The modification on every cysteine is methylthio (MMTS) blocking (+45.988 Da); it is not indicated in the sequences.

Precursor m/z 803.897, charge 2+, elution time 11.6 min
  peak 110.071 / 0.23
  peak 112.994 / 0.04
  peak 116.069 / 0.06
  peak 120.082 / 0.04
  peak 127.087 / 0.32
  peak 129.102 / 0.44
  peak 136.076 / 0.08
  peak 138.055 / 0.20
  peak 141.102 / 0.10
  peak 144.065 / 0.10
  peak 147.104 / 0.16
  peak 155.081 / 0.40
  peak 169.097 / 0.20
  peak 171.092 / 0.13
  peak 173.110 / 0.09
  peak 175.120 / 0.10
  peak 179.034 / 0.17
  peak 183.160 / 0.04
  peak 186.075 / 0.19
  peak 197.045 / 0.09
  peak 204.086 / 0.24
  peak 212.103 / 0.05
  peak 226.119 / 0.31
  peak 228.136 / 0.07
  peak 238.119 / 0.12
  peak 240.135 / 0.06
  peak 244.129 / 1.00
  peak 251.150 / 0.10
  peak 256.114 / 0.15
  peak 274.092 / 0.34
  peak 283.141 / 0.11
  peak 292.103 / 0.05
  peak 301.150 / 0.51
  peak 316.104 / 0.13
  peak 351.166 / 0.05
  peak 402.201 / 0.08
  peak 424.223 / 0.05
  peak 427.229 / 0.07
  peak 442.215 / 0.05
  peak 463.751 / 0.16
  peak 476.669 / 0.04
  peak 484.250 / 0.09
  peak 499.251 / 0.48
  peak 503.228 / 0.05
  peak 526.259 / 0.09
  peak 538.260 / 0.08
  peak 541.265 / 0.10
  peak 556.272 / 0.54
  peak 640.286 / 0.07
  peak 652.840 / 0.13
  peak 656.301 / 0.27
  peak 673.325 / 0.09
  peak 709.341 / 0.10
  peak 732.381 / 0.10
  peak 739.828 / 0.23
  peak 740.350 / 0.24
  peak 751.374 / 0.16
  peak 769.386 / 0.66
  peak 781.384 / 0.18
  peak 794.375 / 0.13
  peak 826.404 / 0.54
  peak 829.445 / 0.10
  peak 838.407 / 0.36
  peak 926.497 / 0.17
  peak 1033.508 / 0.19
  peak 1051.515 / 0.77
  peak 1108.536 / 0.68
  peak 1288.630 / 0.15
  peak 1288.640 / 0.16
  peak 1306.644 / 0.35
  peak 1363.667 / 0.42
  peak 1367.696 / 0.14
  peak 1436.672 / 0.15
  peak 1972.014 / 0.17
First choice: GPGGSKGDIGPQGPTGPAG
Confidence: very strong, 99%
Molecular formula: C67H107N21O25
Calculated monoisotopic mass: 1605.7747 Da
Backbone bonds with an ion: 12 of 18
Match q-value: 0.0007
Cleavage: one end was not made by the enzyme
Residues the ladder does not order: G1-P2, G4-K6, P11-Q12, P17-G19
Peaks accounted for: 244.129: y3; 1051.515: b12; 1108.536: b13; 769.386: b9; 556.272: y7; 826.404: b10; 301.150: y4; 499.251: y6; 1363.667: b16; 155.081: b2; 838.407: y10; 1306.644: b15; 127.087: a2; 226.119: y3-18; 656.301: b8; 169.097: PA internal; 1033.508: b12-18; 781.384: y9; 751.374: b9-18; 1288.630: b15-18; 283.141: y4-18; 141.102: PA-28 internal; 541.265: b7; 526.259: b12^2+; 484.250: b6; 673.325: b16-18^2+; 402.201: y5; 538.260: y7-18; 427.229: PGGSK internal; 212.103: b3

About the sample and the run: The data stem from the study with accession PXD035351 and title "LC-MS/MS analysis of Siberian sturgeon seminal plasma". Taxon: Acipenser baerii. The sample: material: seminal plasma; treatment: LH-RH injection. Digestion was done with trypsin. The instrument used was Orbitrap Exploris 480.